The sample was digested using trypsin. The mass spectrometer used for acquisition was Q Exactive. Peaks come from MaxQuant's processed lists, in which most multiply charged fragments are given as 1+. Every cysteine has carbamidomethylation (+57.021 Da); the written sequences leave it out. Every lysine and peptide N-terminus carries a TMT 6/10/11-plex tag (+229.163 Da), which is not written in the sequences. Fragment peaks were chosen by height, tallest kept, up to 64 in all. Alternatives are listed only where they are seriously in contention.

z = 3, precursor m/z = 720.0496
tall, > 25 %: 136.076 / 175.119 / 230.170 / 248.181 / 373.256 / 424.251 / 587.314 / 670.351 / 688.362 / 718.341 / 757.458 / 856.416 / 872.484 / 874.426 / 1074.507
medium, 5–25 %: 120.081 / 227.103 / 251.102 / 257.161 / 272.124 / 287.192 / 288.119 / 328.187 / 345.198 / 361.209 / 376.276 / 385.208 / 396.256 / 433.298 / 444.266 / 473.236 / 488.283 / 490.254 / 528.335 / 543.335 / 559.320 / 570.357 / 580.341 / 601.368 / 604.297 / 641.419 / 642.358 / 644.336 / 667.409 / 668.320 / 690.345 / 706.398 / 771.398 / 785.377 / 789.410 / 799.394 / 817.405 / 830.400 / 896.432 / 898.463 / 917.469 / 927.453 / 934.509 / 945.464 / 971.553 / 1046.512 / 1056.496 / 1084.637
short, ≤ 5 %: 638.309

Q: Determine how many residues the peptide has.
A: 18 residues.

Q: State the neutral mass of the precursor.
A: 2157.127 Da, calculated as (m/z − 1.00728) × 3.

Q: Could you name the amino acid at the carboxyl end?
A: Arginine, R.

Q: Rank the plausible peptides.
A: GHYTEGAELVDGVLDVVR
Chance of being right: 0.99

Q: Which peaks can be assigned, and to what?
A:
mz,ion
136.076,immonium Y
175.119,y1
230.170,intact tag
257.161,y2-NH3
272.124,int VDG
287.192,b1
288.119,int TEG
328.187,int LVD
373.256,y3
385.208,int LVDG
396.256,a2
424.251,b2
473.236,b7++
488.283,y4
559.320,a3
587.314,b3
601.368,y5
670.351,b4-H2O
688.362,b4
757.458,y7
789.410,a5
799.394,b5-H2O
817.405,b5
856.416,b6-H2O
872.484,y8
874.426,b6
917.469,a7
927.453,b7-H2O
945.464,b7
971.553,y9
1046.512,a8
1056.496,b8-H2O
1074.507,b8
1084.637,y10

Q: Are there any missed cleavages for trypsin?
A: Count: 0.

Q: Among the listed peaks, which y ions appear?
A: y1, y3, y4, y5, y7, y8, y9 and y10.

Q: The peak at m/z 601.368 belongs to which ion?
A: The peak at m/z 601.368 belongs to y5, i.e. the last 5 residues (LDVVR), charge 1+.